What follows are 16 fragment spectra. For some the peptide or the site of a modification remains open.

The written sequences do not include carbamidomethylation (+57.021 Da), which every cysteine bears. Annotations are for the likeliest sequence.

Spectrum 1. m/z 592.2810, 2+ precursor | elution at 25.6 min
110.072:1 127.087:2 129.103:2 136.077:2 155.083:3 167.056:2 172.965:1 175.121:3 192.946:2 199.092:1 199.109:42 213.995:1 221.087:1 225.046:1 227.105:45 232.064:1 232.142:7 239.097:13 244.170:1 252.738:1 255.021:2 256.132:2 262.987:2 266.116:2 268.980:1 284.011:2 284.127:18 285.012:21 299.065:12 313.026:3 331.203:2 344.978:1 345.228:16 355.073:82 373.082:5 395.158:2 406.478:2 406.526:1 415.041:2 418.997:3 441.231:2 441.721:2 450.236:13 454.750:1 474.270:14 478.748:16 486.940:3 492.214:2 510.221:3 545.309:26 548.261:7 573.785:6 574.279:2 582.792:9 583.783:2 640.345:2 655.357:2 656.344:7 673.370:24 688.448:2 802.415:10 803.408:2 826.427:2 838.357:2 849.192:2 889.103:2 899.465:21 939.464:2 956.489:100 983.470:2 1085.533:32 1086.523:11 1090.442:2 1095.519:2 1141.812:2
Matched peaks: 175.12 (y1 +R); 232.14 (y2 +G); 345.23 (y3 +L); 474.27 (y4 +E); 545.31 (y5 +A); 673.37 (y6 +Q); 802.42 (y7 +E); 899.47 (y8 +P); 450.24 (y8 2+); 956.49 (y9 +G); 478.75 (y9 2+); 1085.53 (y10 +E); 227.11 (b2 +PE); 284.13 (b3 +G); 510.22 (b5 +PE); 655.36 (y6-H2O); 656.34 (y6-NH3); 441.23 (y8-H2O 2+); 441.72 (y8-NH3 2+); 939.46 (y9-NH3); 266.12 (b3-H2O); 492.21 (b5-H2O); 199.11 (a2); 256.13 (a3); 582.79 (parent-H2O 2+); 127.09 (internal GP-CO); 155.08 (internal GP)
Candidate: PEGPEQAELGR selected as M+1 (high)

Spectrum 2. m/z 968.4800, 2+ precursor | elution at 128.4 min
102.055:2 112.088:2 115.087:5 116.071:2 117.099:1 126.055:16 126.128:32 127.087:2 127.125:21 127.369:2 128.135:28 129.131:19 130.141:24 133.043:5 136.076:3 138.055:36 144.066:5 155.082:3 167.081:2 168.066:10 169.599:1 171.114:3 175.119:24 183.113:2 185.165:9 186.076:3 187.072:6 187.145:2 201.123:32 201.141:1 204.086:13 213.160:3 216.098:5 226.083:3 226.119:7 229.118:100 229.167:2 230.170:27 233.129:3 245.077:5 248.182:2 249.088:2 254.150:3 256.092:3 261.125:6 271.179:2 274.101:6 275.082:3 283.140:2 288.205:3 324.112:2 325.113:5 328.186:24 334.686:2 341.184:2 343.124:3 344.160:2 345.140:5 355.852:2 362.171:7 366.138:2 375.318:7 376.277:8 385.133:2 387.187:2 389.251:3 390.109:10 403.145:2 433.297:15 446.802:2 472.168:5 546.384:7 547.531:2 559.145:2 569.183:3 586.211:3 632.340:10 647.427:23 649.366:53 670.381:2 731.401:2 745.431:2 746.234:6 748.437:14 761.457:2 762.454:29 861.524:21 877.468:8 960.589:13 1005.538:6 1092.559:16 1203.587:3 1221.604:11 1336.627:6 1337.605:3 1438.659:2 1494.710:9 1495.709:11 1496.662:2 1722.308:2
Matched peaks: 175.12 (y1 +R); 288.21 (y2 +I); 389.25 (y3 +T); 649.37 (y5 +PY); 748.44 (y6 +V); 877.47 (y7 +E); 1005.54 (y8 +Q); 1092.56 (y9 +S); 1221.60 (y10 +E); 1336.63 (y11 +D); 1494.71 (y13 +GT); 229.12 (b2 +VE); 328.19 (b3 +V); 271.18 (y2-NH3); 632.34 (y5-NH3); 731.40 (y6-NH3); 1203.59 (y10-H2O); 201.12 (a2); 256.09 (internal GTD-H2O); 274.10 (internal GTD); 344.16 (internal PYT-H2O); 345.14 (internal ESQ); 362.17 (internal PYT); 387.19 (internal IGTD); 403.15 (internal GTDE); 102.06 (imm(E)); 112.09 (imm(R-NH3)); 136.08 (imm(Y)); 1495.71 (y13 isotope)
Candidate: VEVIGTDESQEVPYTIR selected as M+1 (high)

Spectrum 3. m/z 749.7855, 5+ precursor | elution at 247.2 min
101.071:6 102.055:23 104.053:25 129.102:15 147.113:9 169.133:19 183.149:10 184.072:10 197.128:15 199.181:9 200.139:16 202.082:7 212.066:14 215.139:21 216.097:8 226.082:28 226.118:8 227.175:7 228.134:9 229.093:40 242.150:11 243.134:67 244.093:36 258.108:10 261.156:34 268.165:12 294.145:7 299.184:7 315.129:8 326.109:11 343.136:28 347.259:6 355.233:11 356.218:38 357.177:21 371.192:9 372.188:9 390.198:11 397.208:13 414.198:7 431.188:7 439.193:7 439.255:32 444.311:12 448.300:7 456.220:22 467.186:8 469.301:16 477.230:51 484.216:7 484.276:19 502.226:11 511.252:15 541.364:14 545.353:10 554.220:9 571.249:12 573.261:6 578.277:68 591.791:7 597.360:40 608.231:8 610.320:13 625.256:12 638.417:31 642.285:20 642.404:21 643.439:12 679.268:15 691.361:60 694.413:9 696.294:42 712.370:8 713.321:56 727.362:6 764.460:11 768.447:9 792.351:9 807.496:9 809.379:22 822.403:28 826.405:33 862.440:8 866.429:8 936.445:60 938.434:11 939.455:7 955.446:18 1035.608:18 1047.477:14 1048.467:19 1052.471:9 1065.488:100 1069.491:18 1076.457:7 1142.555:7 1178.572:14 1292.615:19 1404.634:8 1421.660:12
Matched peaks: 147.11 (y1 +K); 261.16 (y2 +N); 390.20 (y3 +E); 477.23 (y4 +S); 578.28 (y5 +T); 691.36 (y6 +L); 822.40 (y7 +M); 936.45 (y8 +N); 1065.49 (y9 +E); 1178.57 (y10 +I); 1292.62 (y11 +N); 1421.66 (y12 +E); 129.10 (y1-H2O); 372.19 (y3-H2O); 1047.48 (y9-H2O); 1048.47 (y9-NH3); 1404.63 (y12-NH3); 258.11 (internal DAA); 343.14 (internal NNN); 357.18 (internal IEN); 371.19 (internal IDAA); 414.20 (internal NIDA); 456.22 (internal NNNI); 101.07 (imm(Q)); 102.06 (imm(E)); 104.05 (imm(M))
Candidate: (+42.01)-MVFINNIALAQIKNNNIDAAIENIENMLTSENK (high)

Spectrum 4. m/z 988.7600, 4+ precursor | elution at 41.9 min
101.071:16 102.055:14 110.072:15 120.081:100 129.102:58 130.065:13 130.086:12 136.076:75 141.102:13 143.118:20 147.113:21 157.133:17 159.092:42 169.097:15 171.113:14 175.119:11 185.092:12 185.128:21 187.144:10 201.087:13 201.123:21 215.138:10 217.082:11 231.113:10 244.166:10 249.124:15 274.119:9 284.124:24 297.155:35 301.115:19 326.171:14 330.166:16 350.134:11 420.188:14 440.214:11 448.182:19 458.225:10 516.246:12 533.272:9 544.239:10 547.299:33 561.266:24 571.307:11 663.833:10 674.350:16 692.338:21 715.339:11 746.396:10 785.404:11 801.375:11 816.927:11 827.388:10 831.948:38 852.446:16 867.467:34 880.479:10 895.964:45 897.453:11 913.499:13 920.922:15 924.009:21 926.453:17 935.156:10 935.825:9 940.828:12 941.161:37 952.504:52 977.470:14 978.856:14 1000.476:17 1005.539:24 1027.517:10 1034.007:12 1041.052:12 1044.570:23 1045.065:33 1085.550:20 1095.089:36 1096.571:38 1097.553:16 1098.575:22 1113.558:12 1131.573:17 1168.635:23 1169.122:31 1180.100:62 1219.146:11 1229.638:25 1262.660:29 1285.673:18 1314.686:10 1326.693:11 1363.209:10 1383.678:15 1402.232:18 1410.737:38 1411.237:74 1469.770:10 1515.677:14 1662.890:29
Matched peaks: 175.12 (y1 +R); 547.30 (y4 +PQF); 785.40 (y6 +TH); 913.50 (y7 +K); 1085.55 (y9 +GD); 1285.67 (y11 +SL); 816.93 (y14 2+ +YAL); 852.45 (y15 2+ +A); 895.96 (y16 2+ +S); 952.50 (y17 2+ +I); 1044.57 (y19 2+ +LA); 1095.09 (y20 2+ +T); 1219.15 (y22 2+ +TF); 1262.66 (y23 2+ +S); 1326.69 (y24 2+ +Q); 1410.74 (y26 2+ +PA); 940.83 (y26 3+); 301.12 (b3 +ADN); 448.18 (b4 +F); 561.27 (b5 +L); 674.35 (b6 +L); 1131.57 (b10); 1402.23 (y26-NH3 2+); 544.24 (b5-NH3); 1000.48 (b9-H2O); 1113.56 (b10-H2O); 420.19 (a4); 533.27 (a5); 297.16 (internal PAQ); 458.23 (internal LENT); 101.07 (imm(Q)); 102.06 (imm(E)); 110.07 (imm(H)); 120.08 (imm(F)); 136.08 (imm(Y)); 941.16 (y26 3+ isotope); 1045.07 (y19 2+ isotope); 1411.24 (y26 2+ isotope)
Candidate: ADNFLLENTLPAQSTFTLAISAYALSLGDKTHPQFR selected as M+1 (high)

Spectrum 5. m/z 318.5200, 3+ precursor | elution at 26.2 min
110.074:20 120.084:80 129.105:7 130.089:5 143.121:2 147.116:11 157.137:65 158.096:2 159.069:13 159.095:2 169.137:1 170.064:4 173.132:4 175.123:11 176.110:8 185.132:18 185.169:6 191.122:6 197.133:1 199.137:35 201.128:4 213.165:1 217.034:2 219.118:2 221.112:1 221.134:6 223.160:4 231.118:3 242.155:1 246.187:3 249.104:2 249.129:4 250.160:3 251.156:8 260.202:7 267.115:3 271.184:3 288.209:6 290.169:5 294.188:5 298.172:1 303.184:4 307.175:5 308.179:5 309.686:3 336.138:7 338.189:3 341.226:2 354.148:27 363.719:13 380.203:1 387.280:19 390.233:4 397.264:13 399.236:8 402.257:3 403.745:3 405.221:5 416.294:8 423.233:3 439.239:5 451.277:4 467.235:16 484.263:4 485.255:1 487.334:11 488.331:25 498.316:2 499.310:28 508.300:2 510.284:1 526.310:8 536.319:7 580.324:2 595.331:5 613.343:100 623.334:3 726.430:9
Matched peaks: 260.20 (y2 +LK); 307.18 (y5 2+ +SEH); 399.24 (y7 2+ +AL); 595.33 (y5-H2O); 110.07 (imm(H))
Candidate: (+43.01)-IALSEHLK (low)

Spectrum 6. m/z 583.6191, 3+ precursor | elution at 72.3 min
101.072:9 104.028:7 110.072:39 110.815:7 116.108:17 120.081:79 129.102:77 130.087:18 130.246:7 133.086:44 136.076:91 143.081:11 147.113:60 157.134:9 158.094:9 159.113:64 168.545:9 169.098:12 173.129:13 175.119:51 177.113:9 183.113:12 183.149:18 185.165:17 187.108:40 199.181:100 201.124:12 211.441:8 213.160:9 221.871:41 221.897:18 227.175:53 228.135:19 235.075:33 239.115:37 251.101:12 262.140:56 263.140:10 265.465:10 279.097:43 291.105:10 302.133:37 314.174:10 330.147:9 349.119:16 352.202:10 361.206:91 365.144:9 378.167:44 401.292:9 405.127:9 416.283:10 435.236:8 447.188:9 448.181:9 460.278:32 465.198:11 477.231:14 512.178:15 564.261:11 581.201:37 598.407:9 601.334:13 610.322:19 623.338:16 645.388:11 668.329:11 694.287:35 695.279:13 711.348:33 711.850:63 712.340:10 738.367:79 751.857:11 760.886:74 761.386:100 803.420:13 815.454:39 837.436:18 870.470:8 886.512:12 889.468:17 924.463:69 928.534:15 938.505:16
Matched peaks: 147.11 (y1 +K); 262.14 (y2 +D); 361.21 (y3 +V); 460.28 (y4 +V); 623.34 (y5 +Y); 738.37 (y6 +D); 837.44 (y7 +V); 924.46 (y8 +S); 235.08 (b2 +M(+15.99)S); 349.12 (b3 +N); 512.18 (b4 +Y); 129.10 (y1-H2O); 130.09 (y1-NH3); 610.32 (y11-H2O 2+); 448.18 (b4-CH4SO); 581.20 (b5-H2O); 694.29 (b6-H2O); 695.28 (b6-NH3); 761.39 (b7-CH4SO); 302.13 (internal SVD); 365.14 (internal SNY); 378.17 (internal VDY); 465.20 (internal SVDY); 477.23 (internal VDYV); 136.08 (imm(Y))
Candidate: M(+15.99)SNYSLLSVDYVVDK (very high)

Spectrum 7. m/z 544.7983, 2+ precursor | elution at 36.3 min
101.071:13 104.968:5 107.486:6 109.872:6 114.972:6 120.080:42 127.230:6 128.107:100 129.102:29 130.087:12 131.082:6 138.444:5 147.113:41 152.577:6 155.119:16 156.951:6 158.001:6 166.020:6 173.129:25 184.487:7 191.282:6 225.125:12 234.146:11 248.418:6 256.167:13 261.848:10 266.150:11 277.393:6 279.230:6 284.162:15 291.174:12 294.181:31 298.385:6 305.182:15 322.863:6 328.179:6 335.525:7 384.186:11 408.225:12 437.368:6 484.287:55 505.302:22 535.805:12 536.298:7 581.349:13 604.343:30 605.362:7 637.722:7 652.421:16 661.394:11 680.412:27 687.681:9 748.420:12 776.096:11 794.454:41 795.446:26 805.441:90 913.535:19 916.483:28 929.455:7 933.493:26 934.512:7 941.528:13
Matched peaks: 147.11 (y1 +K); 234.15 (y2 +S); 305.18 (y3 +A); 505.30 (y5 +SL); 661.39 (y7 +GV); 748.42 (y8 +S); 805.44 (y9 +G); 933.49 (y10 +Q); 284.16 (b2 +(+42.01)-LQ); 129.10 (y1-H2O); 130.09 (y1-NH3); 916.48 (y10-NH3); 266.15 (b2-H2O); 128.11 (a1); 256.17 (a2); 535.81 (parent-H2O 2+); 536.30 (parent-NH3 2+); 101.07 (imm(Q))
Candidate: (+42.01)-LQGSGVSLASK (very high)

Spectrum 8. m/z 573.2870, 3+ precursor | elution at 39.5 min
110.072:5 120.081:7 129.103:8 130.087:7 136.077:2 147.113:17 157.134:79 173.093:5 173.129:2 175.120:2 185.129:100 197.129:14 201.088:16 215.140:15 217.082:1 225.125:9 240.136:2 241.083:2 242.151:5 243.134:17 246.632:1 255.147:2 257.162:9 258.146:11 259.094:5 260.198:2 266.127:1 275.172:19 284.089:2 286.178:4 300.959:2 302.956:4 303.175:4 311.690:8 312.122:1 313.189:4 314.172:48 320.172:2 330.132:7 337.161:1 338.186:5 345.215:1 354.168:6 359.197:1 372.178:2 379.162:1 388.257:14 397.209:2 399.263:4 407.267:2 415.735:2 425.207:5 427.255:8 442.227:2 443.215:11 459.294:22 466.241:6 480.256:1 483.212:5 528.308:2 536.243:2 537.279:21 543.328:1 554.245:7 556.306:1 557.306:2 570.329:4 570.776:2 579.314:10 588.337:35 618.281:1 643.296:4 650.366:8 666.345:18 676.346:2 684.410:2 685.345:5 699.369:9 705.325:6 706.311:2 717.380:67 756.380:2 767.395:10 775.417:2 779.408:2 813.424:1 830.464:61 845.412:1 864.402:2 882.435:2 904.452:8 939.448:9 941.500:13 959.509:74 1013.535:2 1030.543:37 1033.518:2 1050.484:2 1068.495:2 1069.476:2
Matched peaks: 147.11 (y1 +K); 275.17 (y2 +Q); 388.26 (y3 +L); 459.29 (y4 +A); 588.34 (y5 +E); 717.38 (y6 +E); 359.20 (y6 2+); 830.46 (y7 +L); 415.74 (y7 2+); 959.51 (y8 +E); 480.26 (y8 2+); 1030.54 (y9 +A); 129.10 (y1-H2O); 130.09 (y1-NH3); 257.16 (y2-H2O); 258.15 (y2-NH3); 570.33 (y5-H2O); 699.37 (y6-H2O); 941.50 (y8-H2O); 312.12 (internal EEA-H2O); 313.19 (internal ALQ); 314.17 (internal AEL); 330.13 (internal EEA); 354.17 (internal ELE-H2O); 372.18 (internal ELE); 443.22 (internal AELE)
Candidate: (+43.01)-EKARCAELEEALQK (high)

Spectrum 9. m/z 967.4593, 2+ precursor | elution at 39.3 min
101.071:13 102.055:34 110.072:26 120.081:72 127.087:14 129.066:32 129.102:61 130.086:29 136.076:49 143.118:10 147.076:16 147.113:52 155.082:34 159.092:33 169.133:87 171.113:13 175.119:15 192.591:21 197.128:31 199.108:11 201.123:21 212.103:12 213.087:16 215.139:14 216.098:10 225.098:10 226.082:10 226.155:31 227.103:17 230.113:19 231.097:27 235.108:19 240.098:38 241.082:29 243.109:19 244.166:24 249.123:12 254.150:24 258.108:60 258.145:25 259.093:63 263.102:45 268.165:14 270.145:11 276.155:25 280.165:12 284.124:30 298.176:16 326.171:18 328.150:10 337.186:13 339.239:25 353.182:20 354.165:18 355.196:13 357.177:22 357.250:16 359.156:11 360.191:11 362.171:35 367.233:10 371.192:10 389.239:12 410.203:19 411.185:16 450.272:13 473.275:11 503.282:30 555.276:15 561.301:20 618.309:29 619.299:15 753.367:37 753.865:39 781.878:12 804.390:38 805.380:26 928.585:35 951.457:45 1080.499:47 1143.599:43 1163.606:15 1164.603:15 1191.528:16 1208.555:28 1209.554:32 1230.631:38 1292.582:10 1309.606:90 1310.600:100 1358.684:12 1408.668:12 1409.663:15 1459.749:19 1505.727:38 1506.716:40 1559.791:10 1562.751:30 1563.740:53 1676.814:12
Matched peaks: 147.11 (y1 +K); 276.16 (y2 +E); 389.24 (y3 +L); 503.28 (y4 +N); 618.31 (y5 +D); 804.39 (y6 +W); 951.46 (y7 +F); 1080.50 (y8 +E); 1208.56 (y9 +Q); 1309.61 (y10 +T); 1408.67 (y11 +V); 1505.73 (y12 +P); 753.37 (y12 2+); 1562.75 (y13 +G); 781.88 (y13 2+); 258.11 (b2 +EQ); 371.19 (b3 +L); 129.10 (y1-H2O); 130.09 (y1-NH3); 258.15 (y2-H2O); 1191.53 (y9-NH3); 1292.58 (y10-NH3); 240.10 (b2-H2O); 241.08 (b2-NH3); 353.18 (b3-H2O); 354.17 (b3-NH3); 410.20 (b4-H2O); 411.19 (b4-NH3); 102.06 (a1); 230.11 (a2); 254.15 (internal GPV); 268.17 (internal LGP); 280.17 (internal PVT-H2O); 298.18 (internal PVT); 355.20 (internal GPVT); 357.18 (internal NLE); 359.16 (internal TQE); 367.23 (internal LGPV); 555.28 (internal PVTQE); 101.07 (imm(Q)); 120.08 (imm(F)); 159.09 (imm(W)); 753.87 (y12 2+ isotope); 1209.55 (y9 isotope); 1310.60 (y10 isotope); 1409.66 (y11 isotope)
Candidate: EQLGPVTQEFWDNLEK selected as M+1 (moderate); or EQLGPVTQ(+0.98)EFWDNLEK (very low)

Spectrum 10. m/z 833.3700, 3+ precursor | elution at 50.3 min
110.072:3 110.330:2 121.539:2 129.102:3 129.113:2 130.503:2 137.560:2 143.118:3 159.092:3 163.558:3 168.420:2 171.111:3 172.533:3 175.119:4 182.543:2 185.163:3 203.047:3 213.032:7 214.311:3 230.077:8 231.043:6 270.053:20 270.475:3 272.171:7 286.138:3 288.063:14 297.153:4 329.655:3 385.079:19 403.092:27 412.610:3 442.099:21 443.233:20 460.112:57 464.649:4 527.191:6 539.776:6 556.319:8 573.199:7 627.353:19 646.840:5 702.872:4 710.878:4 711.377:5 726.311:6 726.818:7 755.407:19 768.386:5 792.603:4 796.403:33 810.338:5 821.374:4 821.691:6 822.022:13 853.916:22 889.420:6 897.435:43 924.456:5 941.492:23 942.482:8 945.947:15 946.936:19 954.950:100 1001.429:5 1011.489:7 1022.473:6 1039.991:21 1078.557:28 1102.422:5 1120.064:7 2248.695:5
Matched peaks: 175.12 (y1 +R); 272.17 (y2 +P); 443.23 (y4 +GN); 556.32 (y5 +I); 627.35 (y6 +A); 755.41 (y7 +Q); 941.49 (y8 +W); 1078.56 (y9 +H); 539.78 (y9 2+); 646.84 (y11 2+ +TL); 710.88 (y12 2+ +Q); 796.40 (y14 2+ +GN); 853.92 (y15 2+ +D); 897.44 (y16 2+ +S); 954.95 (y17 2+ +D); 1011.49 (y18 2+ +L); 1039.99 (y19 2+ +G); 924.46 (y8-NH3); 945.95 (y17-H2O 2+); 143.12 (internal GL-CO); 171.11 (internal GL); 230.08 (internal GDG); 286.14 (internal DGL); 110.07 (imm(H)); 129.11 (imm(R)); 159.09 (imm(W)); 711.38 (y12 2+ isotope)
Candidate: CSGDGLDSDGNQTLHWQAIGNPR (high)

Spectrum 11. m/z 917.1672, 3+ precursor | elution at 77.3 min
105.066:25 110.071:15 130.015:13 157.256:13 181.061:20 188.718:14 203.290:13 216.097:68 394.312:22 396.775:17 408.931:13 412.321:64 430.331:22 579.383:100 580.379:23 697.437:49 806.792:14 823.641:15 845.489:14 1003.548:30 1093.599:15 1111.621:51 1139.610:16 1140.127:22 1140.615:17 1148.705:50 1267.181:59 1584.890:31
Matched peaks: 697.44 (y7); 1148.71 (y11); 1584.89 (y15); 1267.18 (y25 2+); 216.10 (b2 +SQ); 110.07 (imm(H))
Candidate: SQPSAGPQLNALPDHSPLLQPGLAALR selected as M+1 (low); or SQPSAGPQLN(+0.98)ALPDHSPLLQPGLAALR (very low)

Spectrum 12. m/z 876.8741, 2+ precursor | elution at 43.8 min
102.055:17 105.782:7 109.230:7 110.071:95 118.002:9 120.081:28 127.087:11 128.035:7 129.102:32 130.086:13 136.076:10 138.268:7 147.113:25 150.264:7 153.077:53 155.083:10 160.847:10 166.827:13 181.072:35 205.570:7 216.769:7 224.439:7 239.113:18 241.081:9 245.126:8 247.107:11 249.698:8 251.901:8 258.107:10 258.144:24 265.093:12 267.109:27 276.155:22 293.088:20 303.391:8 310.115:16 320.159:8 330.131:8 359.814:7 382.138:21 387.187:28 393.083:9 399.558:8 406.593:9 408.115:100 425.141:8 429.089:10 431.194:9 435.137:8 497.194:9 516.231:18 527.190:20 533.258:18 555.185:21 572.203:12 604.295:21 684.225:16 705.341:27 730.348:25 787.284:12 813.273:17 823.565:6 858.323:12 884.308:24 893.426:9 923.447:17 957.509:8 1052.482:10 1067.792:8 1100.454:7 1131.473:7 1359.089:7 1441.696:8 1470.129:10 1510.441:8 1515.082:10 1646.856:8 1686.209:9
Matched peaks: 147.11 (y1 +K); 276.16 (y2 +E); 533.26 (y4 +QE); 604.30 (y5 +A); 705.34 (y6 +T); 923.45 (y8 +AF); 1052.48 (y9 +E); 181.07 (b1 +(+43.01)-H); 310.12 (b2 +E); 425.14 (b3 +D); 129.10 (y1-H2O); 130.09 (y1-NH3); 258.14 (y2-H2O); 387.19 (y3-H2O); 516.23 (y4-NH3); 153.08 (a1); 320.16 (internal AFT); 330.13 (internal EEA); 102.06 (imm(E)); 110.07 (imm(H)); 120.08 (imm(F))
Candidate: (+43.01)-HEDFEEAFTAQEEK (very high)

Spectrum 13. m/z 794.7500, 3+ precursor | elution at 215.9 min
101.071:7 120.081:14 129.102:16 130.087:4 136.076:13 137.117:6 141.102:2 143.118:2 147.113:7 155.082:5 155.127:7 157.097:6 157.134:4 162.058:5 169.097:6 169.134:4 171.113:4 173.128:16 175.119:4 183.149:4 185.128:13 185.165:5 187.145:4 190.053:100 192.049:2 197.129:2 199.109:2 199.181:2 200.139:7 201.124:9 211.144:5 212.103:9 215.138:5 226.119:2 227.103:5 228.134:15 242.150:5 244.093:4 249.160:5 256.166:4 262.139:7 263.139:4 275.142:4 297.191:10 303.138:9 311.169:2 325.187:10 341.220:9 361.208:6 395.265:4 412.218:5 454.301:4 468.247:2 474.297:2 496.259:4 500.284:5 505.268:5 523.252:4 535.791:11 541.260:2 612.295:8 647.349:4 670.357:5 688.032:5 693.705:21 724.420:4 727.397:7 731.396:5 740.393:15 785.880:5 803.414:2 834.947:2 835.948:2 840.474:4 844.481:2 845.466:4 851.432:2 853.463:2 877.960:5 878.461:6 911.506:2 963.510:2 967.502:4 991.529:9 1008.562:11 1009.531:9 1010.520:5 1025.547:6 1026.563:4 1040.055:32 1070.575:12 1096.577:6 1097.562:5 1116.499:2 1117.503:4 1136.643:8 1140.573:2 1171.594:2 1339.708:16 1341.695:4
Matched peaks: 147.11 (y1 +K); 262.14 (y2 +D); 361.21 (y3 +V); 474.30 (y4 +I); 731.40 (y6 +QE); 844.48 (y7 +I); 1070.58 (y9 +PE); 535.79 (y9 2+); 1339.71 (y12 +PAT); 670.36 (y12 2+); 877.96 (y16 2+); 991.53 (y19 2+ +GGL); 1040.06 (y20 2+ +P); 693.71 (y20 3+); 1140.57 (b11); 129.10 (y1-H2O); 130.09 (y1-NH3); 851.43 (b9-CH4SO); 101.07 (imm(Q)); 878.46 (y16 2+ isotope)
Candidate: (+43.01)-M(+15.99)IPGGLSEAKPATPEIQEIVDK (very high)

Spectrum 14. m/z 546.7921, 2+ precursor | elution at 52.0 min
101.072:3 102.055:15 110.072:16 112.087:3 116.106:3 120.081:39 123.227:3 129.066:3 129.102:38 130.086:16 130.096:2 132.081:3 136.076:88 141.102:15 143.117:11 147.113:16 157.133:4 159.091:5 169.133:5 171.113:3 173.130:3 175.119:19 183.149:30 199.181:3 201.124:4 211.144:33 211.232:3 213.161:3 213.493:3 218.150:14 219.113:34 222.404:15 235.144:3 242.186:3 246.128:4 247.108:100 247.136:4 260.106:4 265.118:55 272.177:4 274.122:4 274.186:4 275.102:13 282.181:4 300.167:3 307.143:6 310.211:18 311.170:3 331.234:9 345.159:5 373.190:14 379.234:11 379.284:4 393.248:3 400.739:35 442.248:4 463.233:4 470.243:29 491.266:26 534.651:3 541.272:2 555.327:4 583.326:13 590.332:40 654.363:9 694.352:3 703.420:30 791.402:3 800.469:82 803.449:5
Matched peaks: 147.11 (y1 +K); 218.15 (y2 +A); 331.23 (y3 +I); 491.27 (y4 +C); 590.33 (y5 +V); 703.42 (y6 +L); 800.47 (y7 +P); 400.74 (y7 2+); 129.10 (y1-H2O); 130.09 (y1-NH3); 201.12 (y2-NH3); 275.10 (b2-H2O); 102.06 (a1); 265.12 (a2); 183.15 (internal PL-CO); 211.14 (internal PL); 213.16 (internal LV); 246.13 (internal CI-CO); 260.11 (internal VC); 274.12 (internal CI); 310.21 (internal PLV); 345.16 (internal CIA); 373.19 (internal LVC); 470.24 (internal PLVC); 583.33 (internal PLVCI); 654.36 (internal PLVCIA); 136.08 (imm(Y))
Candidate: (+42.01)-SYPLVCIAK (very high)

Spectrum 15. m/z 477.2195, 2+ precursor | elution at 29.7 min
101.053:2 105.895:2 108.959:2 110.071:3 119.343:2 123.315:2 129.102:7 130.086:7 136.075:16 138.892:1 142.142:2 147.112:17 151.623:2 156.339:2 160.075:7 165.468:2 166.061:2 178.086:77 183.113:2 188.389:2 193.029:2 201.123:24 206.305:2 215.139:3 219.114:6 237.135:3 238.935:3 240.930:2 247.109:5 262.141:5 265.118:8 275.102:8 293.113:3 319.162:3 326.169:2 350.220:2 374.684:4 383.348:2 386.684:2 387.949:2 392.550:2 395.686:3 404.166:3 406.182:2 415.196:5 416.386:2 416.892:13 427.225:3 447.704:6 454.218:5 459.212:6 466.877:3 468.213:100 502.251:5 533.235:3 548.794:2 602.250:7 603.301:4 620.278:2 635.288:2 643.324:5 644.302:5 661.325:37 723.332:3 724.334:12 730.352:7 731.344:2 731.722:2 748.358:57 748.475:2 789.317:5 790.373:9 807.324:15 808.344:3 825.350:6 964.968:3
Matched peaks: 147.11 (y1 +K); 262.14 (y2 +D); 319.16 (y3 +G); 661.33 (y6 +GRE); 748.36 (y7 +S); 374.68 (y7 2+); 293.11 (b2 +(+42.01)-YS); 635.29 (b5 +GRE); 807.32 (b7 +GD); 404.17 (b7 2+); 129.10 (y1-H2O); 130.09 (y1-NH3); 643.32 (y6-H2O); 644.30 (y6-NH3); 730.35 (y7-H2O); 731.34 (y7-NH3); 275.10 (b2-H2O); 789.32 (b7-H2O); 178.09 (a1); 265.12 (a2); 468.21 (parent-H2O 2+); 136.08 (imm(Y))
Candidate: (+42.01)-YSGREGDK (very high)

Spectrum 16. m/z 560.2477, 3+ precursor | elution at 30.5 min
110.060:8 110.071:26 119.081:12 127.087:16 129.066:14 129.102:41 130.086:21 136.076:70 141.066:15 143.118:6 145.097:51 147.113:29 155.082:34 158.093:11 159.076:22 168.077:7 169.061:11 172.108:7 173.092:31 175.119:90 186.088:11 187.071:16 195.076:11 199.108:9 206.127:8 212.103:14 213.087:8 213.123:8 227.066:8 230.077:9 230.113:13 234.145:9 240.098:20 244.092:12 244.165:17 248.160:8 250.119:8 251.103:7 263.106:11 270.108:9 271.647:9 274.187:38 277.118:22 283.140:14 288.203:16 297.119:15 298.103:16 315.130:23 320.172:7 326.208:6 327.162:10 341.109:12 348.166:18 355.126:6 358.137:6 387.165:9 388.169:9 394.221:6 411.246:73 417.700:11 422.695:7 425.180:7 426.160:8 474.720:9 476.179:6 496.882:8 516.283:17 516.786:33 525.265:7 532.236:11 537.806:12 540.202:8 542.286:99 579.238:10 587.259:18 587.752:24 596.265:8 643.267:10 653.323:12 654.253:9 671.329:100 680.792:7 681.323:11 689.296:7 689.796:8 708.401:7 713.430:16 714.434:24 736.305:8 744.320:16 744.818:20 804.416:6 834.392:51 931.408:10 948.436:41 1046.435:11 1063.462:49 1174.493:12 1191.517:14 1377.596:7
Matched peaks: 175.12 (y1 +R); 274.19 (y2 +V); 411.25 (y3 +H); 206.13 (y3 2+); 542.29 (y4 +M); 271.65 (y4 2+); 671.33 (y5 +E); 834.39 (y6 +Y); 417.70 (y6 2+); 948.44 (y7 +N); 474.72 (y7 2+); 1063.46 (y8 +D); 532.24 (y8 2+); 1191.52 (y9 +Q); 596.27 (y9 2+); 1377.60 (y11 +GE); 689.30 (y11 2+); 173.09 (b2 +AT); 158.09 (y1-NH3); 394.22 (y3-NH3); 525.27 (y4-NH3); 653.32 (y5-H2O); 327.16 (y5-H2O 2+); 931.41 (y7-NH3); 1046.44 (y8-NH3); 1174.49 (y9-NH3); 587.26 (y9-H2O 2+); 587.75 (y9-NH3 2+); 744.32 (y12-H2O 2+); 744.82 (y12-NH3 2+); 155.08 (b2-H2O); 283.14 (b3-H2O); 145.10 (a2); 159.08 (internal GE-CO); 169.06 (internal GE-H2O); 186.09 (internal QG); 187.07 (internal GE); 212.10 (internal TQ-H2O); 230.08 (internal DN); 230.11 (internal TQ); 244.09 (internal QD); 297.12 (internal QGE-H2O); 315.13 (internal QGE); 358.14 (internal QDN); 110.07 (imm(H)); 136.08 (imm(Y)); 689.80 (y11 2+ isotope)
Candidate: ATQGEQDNYEMHVR selected as M+1 (high)

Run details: organism=Homo sapiens. Proteins were digested with trypsin. The peptide ions were fragmented by HCD.